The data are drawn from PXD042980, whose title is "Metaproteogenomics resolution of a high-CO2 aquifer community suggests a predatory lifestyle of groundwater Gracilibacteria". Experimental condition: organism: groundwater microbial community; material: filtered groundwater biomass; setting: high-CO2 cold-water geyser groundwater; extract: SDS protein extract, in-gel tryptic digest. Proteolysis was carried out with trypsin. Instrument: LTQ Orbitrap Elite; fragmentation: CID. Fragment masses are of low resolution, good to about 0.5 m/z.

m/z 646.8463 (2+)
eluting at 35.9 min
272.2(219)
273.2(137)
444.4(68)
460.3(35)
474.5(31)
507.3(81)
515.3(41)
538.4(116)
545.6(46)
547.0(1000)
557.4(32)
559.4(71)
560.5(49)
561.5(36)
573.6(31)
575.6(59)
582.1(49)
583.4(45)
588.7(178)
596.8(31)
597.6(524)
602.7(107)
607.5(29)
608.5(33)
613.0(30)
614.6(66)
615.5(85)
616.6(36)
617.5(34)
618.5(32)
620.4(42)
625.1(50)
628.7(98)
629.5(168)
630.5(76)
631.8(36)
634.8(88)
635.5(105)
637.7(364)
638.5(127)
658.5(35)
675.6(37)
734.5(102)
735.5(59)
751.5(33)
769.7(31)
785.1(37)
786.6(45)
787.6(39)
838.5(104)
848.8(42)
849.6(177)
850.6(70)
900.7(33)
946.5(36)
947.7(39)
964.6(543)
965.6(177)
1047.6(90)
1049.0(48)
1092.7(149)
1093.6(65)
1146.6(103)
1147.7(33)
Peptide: VTKDDVQNFVK
Certainty: near certain, 99%
Elemental formula: C57H93N15O19 | Theoretical neutral mass: 1291.6772 Da | Mass error: +0.6 ppm | Explained intensity: 59% | Backbone bonds with an ion: 9 of 10 | Observed mass: 1291.678 Da | Order taken from the database: N8-F9
Assignments:
y4	507.3
y5	635.5
y6	734.5
y7	849.6
y8	964.6
y9	1092.7
y9²⁺	547.0
y10²⁺	597.6
b4	444.4
b5	559.4
b6	658.5
b7	786.6
b9	1047.6
b10	1146.6
y8-H2O	946.5
p-H2O²⁺	637.7
y6 iso1	735.5
y7 iso1	850.6
y8 iso1	965.6
y9 iso1	1093.6
b10 iso1	1147.7